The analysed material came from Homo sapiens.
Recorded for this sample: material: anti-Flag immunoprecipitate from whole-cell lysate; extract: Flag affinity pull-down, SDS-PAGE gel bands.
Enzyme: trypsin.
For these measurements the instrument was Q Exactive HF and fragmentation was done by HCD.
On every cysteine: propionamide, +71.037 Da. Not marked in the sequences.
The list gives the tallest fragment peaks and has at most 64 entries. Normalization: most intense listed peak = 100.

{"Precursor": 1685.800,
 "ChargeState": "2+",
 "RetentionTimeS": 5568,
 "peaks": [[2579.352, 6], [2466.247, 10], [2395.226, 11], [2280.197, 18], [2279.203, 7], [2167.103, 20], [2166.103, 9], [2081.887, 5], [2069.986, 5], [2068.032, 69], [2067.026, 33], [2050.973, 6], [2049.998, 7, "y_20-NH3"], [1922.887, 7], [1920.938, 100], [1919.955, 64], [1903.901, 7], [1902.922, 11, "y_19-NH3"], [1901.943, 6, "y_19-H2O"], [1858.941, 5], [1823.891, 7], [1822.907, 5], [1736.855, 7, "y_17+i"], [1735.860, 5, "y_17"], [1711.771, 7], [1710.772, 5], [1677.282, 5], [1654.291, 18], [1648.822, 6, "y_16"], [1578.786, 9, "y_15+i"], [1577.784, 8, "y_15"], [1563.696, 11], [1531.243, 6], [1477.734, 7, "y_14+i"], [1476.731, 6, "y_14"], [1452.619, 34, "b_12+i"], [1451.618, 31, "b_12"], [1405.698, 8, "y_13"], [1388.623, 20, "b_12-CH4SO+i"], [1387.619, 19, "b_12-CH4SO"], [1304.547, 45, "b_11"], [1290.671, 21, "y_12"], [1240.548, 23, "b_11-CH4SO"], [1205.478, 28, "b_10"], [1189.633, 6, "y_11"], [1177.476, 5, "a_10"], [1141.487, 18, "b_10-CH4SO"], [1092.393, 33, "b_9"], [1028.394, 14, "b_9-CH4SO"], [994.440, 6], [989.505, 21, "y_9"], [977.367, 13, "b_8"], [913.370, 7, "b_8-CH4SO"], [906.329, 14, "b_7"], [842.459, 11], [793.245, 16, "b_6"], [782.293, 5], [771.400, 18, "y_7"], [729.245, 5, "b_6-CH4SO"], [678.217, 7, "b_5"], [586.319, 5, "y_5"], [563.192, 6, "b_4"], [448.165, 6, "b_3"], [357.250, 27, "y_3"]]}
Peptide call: M[+15.9949]YHDDDLADLVFPSSATADTSIFAGQNDPLK
How sure: highly likely
Alternative assignments: none close
Share of listed intensity explained: 53%
Source protein: Microtubule-associated protein 4 (MAP4, P27816)
Protein positions: 143-173
Precursor neutral mass: 3369.585 Da